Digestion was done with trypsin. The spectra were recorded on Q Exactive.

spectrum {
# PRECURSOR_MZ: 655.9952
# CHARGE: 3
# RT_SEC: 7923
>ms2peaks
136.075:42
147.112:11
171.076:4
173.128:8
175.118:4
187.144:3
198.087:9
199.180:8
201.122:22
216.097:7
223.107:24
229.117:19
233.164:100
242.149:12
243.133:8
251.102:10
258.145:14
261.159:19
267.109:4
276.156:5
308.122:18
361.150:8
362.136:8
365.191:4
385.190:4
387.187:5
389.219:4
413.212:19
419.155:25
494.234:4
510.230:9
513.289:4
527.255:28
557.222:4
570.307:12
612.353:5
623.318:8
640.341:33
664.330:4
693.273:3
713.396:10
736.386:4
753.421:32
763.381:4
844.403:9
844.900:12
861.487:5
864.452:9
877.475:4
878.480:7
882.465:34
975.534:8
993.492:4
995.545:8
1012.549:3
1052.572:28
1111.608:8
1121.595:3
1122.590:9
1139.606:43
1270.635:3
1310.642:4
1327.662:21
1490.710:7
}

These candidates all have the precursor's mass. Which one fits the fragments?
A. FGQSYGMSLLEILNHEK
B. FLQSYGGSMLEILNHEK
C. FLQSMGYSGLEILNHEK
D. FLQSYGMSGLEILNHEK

D, i.e. FLQSYGMSGLEILNHEK. The number of matched b and y ions is 8 for A, 14 for B, 14 for C and 17 for D.

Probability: 0.99
Peak labels: 147.112 -> y1 +K, 276.156 -> y2 +E, 413.212 -> y3 +H, 527.255 -> y4 +N, 640.341 -> y5 +L, 753.421 -> y6 +I, 882.465 -> y7 +E, 995.545 -> y8 +L, 1052.572 -> y9 +G, 1139.606 -> y10 +S, 570.307 -> y10^2, 1270.635 -> y11 +M, 1327.662 -> y12 +G, 664.330 -> y12^2, 1490.710 -> y13 +Y, 261.159 -> b2 +FL, 389.219 -> b3 +Q, 258.145 -> y2-H2O, 510.230 -> y4-NH3, 623.318 -> y5-NH3, 736.386 -> y6-NH3, 864.452 -> y7-H2O, 1121.595 -> y10-H2O, 1122.590 -> y10-NH3, 1310.642 -> y12-NH3, 844.403 -> y15-H2O^2, 844.900 -> y15-NH3^2, 233.164 -> a2, 198.087 -> int. QS-H2O, 216.097 -> int. QS, 223.107 -> int. SY-CO, 242.149 -> int. LQ, 243.133 -> int. LE, 251.102 -> int. SY, 267.109 -> int. HE, 308.122 -> int. SYG, 365.191 -> int. LNH, 387.187 -> int. SGLE, 494.234 -> int. LNHE, 136.075 -> imm(Y)